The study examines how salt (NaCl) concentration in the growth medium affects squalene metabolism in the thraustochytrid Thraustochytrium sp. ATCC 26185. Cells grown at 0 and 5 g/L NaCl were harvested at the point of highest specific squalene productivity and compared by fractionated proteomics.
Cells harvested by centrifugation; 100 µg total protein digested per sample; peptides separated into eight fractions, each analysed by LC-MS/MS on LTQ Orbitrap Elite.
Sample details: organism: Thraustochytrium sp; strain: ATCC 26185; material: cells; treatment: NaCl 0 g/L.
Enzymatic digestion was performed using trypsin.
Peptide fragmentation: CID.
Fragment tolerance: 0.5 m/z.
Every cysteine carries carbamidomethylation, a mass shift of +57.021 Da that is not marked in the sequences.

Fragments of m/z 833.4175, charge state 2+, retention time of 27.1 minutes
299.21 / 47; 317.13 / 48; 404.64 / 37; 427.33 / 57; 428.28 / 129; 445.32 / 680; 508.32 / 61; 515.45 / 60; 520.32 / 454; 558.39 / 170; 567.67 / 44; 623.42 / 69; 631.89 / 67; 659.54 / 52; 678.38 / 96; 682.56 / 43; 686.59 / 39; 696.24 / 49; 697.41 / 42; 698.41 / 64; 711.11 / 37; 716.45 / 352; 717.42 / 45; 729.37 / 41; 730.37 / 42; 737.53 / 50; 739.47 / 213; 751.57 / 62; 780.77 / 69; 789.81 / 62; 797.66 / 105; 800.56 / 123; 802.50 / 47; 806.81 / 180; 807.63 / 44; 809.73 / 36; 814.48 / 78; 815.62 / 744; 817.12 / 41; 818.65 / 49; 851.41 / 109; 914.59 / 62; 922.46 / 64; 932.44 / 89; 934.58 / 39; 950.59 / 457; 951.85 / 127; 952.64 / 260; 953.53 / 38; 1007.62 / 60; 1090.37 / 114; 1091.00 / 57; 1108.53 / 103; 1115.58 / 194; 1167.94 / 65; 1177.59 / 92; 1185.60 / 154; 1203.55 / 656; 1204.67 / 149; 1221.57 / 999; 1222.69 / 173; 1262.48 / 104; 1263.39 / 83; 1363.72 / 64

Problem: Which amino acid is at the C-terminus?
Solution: The residue is lysine (K).

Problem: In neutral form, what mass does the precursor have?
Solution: Result 1664.820 Da; calc: (m/z − 1.00728) × 2.

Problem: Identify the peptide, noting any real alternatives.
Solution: STGGTFYHVGTIPNSK [very high]

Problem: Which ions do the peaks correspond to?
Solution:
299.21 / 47 ?; 317.13 / 48 ?; 404.64 / 37 ?; 427.33 / 57 y4-H2O; 428.28 / 129 y4-NH3; 445.32 / 680 y4; 508.32 / 61 ?; 515.45 / 60 ?; 520.32 / 454 ?; 558.39 / 170 y5; 567.67 / 44 ?; 623.42 / 69 ?; 631.89 / 67 y11²⁺; 659.54 / 52 y6; 678.38 / 96 ?; 682.56 / 43 y12²⁺; 686.59 / 39 ?; 696.24 / 49 b7-H2O; 697.41 / 42 ?; 698.41 / 64 y7-H2O; 711.11 / 37 y13²⁺; 716.45 / 352 y7; 717.42 / 45 y7 M+1; 729.37 / 41 ?; 730.37 / 42 ?; 737.53 / 50 ?; 739.47 / 213 y14²⁺; 751.57 / 62 ?; 780.77 / 69 ?; 789.81 / 62 ?; 797.66 / 105 ?; 800.56 / 123 ?; 802.50 / 47 ?; 806.81 / 180 ?; 807.63 / 44 ?; 809.73 / 36 ?; 814.48 / 78 ?; 815.62 / 744 y8; 817.12 / 41 ?; 818.65 / 49 ?; 851.41 / 109 b8; 914.59 / 62 ?; 922.46 / 64 a9; 932.44 / 89 b9-H2O; 934.58 / 39 y9-H2O; 950.59 / 457 b9; 951.85 / 127 ?; 952.64 / 260 y9; 953.53 / 38 y9 M+1; 1007.62 / 60 b10; 1090.37 / 114 b11-H2O; 1091.00 / 57 ?; 1108.53 / 103 b11; 1115.58 / 194 y10; 1167.94 / 65 ?; 1177.59 / 92 ?; 1185.60 / 154 ?; 1203.55 / 656 b12-H2O; 1204.67 / 149 b12-H2O M+1; 1221.57 / 999 b12; 1222.69 / 173 b12 M+1; 1262.48 / 104 y11; 1263.39 / 83 y11 M+1; 1363.72 / 64 y12

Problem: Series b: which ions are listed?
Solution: b8, b9, b10, b11 and b12.

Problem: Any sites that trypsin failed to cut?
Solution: No, none.

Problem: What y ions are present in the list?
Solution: y4, y5, y6, y7, y8, y9, y10, y11, y12, y13 and y14.